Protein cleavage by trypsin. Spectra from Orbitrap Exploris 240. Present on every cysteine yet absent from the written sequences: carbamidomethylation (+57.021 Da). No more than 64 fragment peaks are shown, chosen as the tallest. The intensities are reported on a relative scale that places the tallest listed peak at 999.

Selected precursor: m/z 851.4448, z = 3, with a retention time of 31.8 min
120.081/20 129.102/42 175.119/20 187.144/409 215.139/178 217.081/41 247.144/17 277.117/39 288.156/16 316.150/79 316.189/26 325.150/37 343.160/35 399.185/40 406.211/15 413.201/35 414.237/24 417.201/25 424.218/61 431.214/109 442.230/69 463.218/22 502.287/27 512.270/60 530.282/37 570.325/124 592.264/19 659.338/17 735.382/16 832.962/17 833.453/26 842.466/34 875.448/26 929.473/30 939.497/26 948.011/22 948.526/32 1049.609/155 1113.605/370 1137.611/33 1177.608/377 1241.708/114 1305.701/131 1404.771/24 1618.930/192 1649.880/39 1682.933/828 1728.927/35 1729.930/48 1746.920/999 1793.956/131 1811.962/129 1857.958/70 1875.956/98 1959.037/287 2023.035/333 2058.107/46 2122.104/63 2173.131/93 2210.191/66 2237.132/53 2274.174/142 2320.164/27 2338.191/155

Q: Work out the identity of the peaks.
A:
- y1 +R, 175.119
- y6, 735.382
- y10, 1177.608
- y11 +K, 1305.701
- y12 +V, 1404.771
- y15 +GST, 1649.880
- y16 +P, 1746.920
- y17 +E, 1875.956
- y18 +F, 2023.035
- y19 +V, 2122.104
- y20 +D, 2237.132
- y21 +T, 2338.191
- b2 +TI, 215.139
- b3 +T, 316.189
- b4 +D, 431.214
- b5 +V, 530.282
- y10-CH4SO, 1113.605
- y11-CH4SO, 1241.708
- y16-CH4SO, 1682.933
- y16-H2O, 1728.927
- y17-CH4SO, 1811.962
- y17-H2O, 1857.958
- y17-H2O 2+, 929.473
- y18-CH4SO, 1959.037
- y19-CH4SO, 2058.107
- y20-CH4SO, 2173.131
- y21-CH4SO, 2274.174
- y21-H2O, 2320.164
- b4-H2O, 413.201
- b5-H2O, 512.270
- b6-H2O, 659.338
- a2, 187.144
- a5, 502.287
- int TD, 217.081
- int VF, 247.144
- int FE, 277.117
- int STV, 288.156
- int TDV, 316.150
- int PGST, 343.160
- int TALQ, 414.237
- int PGSTV, 442.230
- int TDVF, 463.218
- int PGSTVK, 570.325
- Imm-F, 120.081
- y16-H2O isotope, 1729.930

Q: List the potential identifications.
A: TITDVFEPGSTVKPM[+15.9949]VVM[+15.9949]TALQR
Probability: 0.99

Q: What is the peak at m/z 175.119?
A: What appears at m/z 175.119 is y1, namely the last residue (R), charge 1+.

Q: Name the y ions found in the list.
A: y1, y6, y10, y11, y12, y15, y16, y17, y18, y19, y20 and y21.